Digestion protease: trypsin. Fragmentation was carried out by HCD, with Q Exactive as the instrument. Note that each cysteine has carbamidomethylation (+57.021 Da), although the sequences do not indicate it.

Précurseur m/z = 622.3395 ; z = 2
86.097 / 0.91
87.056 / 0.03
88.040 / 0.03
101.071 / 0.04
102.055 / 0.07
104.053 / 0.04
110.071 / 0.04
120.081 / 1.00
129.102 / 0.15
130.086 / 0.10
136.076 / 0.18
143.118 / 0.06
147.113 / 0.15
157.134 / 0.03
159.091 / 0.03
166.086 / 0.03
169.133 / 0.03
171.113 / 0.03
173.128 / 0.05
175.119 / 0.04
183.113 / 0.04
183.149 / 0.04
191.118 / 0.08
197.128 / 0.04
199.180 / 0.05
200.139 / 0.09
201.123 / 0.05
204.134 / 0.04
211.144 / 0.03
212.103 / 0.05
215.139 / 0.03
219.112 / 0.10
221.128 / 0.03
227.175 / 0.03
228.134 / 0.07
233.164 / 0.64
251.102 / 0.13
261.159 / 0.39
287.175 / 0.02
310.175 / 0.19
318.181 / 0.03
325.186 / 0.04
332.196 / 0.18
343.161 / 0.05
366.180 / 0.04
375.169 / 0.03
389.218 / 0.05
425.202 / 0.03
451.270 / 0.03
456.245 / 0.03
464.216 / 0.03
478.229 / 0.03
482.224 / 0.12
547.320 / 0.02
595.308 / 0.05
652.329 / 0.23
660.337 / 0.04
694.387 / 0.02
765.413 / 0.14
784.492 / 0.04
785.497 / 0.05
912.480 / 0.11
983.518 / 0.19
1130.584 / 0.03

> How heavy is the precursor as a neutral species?
1242.664 Da, calculated as (m/z − 1.00728) × 2.

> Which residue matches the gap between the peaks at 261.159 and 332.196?
The gap equals 71.037 and corresponds to alanine (A), which has a residue mass of 71.037.

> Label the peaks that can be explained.
147.113 (y1) | 310.175 (y2) | 425.202 (y3) | 482.224 (y4) | 595.308 (y5) | 652.329 (y6) | 765.413 (y7) | 912.480 (y8) | 983.518 (y9) | 1130.584 (y10) | 261.159 (b2) | 332.196 (b3) | 129.102 (y1-H2O) | 130.086 (y1-NH3) | 464.216 (y4-H2O) | 233.164 (a2) | 143.118 (int(LG-CO)) | 171.113 (int(LG)) | 191.118 (int(FA-CO)) | 219.112 (int(FA)) | 228.134 (int(GIG)) | 318.181 (int(FLG)) | 343.161 (int(GIGD)) | 366.180 (int(FAF)) | 389.218 (int(AFLG)) | 86.097 (Imm-L/I) | 88.040 (Imm-D) | 120.081 (Imm-F) | 136.076 (Imm-Y)

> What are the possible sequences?
LFAFLGIGDYK, probability 99%

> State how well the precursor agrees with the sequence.
The computed m/z is 622.3397; the error is therefore -0.3 ppm.